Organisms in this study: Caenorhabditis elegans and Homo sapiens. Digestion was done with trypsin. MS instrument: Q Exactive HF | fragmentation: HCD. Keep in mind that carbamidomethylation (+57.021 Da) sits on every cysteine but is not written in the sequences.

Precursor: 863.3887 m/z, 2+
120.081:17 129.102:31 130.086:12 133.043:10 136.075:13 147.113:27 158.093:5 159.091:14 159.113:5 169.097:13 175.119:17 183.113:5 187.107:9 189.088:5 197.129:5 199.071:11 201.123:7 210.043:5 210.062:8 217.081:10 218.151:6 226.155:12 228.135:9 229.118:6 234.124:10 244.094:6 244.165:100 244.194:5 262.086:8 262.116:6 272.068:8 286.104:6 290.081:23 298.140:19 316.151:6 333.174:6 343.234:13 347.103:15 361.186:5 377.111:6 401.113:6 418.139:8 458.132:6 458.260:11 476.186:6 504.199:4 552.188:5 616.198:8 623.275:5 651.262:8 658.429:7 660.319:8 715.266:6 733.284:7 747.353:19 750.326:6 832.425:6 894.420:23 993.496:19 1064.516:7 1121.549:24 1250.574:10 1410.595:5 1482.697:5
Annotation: {"imm(F)": 120.081, "y1-H2O": 129.102, "y1-NH3": 130.086, "imm(C(cam))": 133.043, "y1": 147.113, "a2": 159.113, "b2-H2O": 169.097, "b2": 187.107, "internal SE-CO": 189.088, "internal VP": 197.129, "internal SE-H2O": 199.071, "internal SE": 217.081, "y2-H2O": 226.155, "internal GAV": 228.135, "y2": 244.165, "internal EC-CO": 262.086, "internal EC-H2O": 272.068, "internal EC": 290.081, "b3-H2O": 298.140, "b3": 316.151, "y3": 343.234, "internal CEG": 347.103, "internal SEC": 377.111, "internal CEGA": 418.139, "y4": 458.260, "b4": 476.186, "y6": 660.319, "b7-H2O": 715.266, "b7": 733.284, "y7": 747.353, "y8": 894.420, "y9": 993.496, "y10": 1064.516, "y11": 1121.549}
Interpretation: VSECEGAVFSSDDVPK
Posterior probability: 0.99
Also possible: nothing close
Modifications: only the fixed ones
Molecular formula: C72H112N18O29S
Calculated mass: 1724.7563 Da
Precursor mass error: +3.8 ppm
Backbone bonds with an ion: 13 of 15
Order taken from the database: V1-S2, S11-D12